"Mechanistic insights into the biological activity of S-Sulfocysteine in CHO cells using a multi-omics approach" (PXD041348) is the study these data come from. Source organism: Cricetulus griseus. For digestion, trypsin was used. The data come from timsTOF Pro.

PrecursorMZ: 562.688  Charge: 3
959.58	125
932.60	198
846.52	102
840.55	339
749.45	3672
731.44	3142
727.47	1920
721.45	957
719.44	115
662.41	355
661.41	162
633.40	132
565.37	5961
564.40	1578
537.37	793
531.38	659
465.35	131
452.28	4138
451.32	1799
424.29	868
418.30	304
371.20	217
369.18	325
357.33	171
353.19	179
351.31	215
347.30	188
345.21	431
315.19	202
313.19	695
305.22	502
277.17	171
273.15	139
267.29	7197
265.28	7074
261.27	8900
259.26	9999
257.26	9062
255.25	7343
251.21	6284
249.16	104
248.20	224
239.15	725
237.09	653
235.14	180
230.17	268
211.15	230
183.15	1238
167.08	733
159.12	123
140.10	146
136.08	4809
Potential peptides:
1. (+304.21)-FLPSPLYLK(+304.21) 0.99
Molecular formula: C71[13C]14H134N12[15N]4O18
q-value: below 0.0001
Order not shown by the fragments: none
Marked peaks: 136.08 imm(Y), 305.22 whole tag, 424.29 a1, 451.32 y1, 452.28 b1, 537.37 a2, 564.40 y2, 565.37 b2, 662.41 b3, 721.45 a4, 727.47 y3, 731.44 b4-H2O, 749.45 b4, 840.55 y4, 959.58 b6